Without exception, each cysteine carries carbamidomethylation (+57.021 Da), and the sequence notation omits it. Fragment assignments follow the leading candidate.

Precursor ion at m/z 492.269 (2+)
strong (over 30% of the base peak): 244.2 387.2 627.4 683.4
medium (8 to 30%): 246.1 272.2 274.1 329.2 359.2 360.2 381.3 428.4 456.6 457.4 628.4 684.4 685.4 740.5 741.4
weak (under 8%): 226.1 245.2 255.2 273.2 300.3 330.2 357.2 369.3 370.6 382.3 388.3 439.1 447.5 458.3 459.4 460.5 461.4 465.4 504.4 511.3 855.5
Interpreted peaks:
226.1: b(3)-H2O
244.2: b(3) or y(2)
329.2: a(4)
357.2: b(4)
381.3: y(3)
382.3: y(3) 13C
428.4: y(7)(2+)
504.4: b(5)
627.4: y(5)
628.4: y(5) 13C
740.5: b(7) or y(6)
855.5: y(7)
First choice: AGDLFVHPK
Assignment confidence: 99%
Modifications: none
Molecular formula: C46H70N12O12
Theoretical neutral mass: 982.5236 Da
Intensity explained: 34%
Measured neutral mass: 982.523 Da
Stretches of unproven order: A1-G2, D3-L4, H7-K9

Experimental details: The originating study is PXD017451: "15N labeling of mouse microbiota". Sample details: organism: Mus musculus gut microbiota; material: stool; treatment: 15N-labelled diet; mixture: labelled sample plus unlabelled day 0 reference. The digest was prepared with trypsin. Setup: LTQ Orbitrap Elite, CID. Fragments were measured at unit resolution, so match them within 0.5 m/z.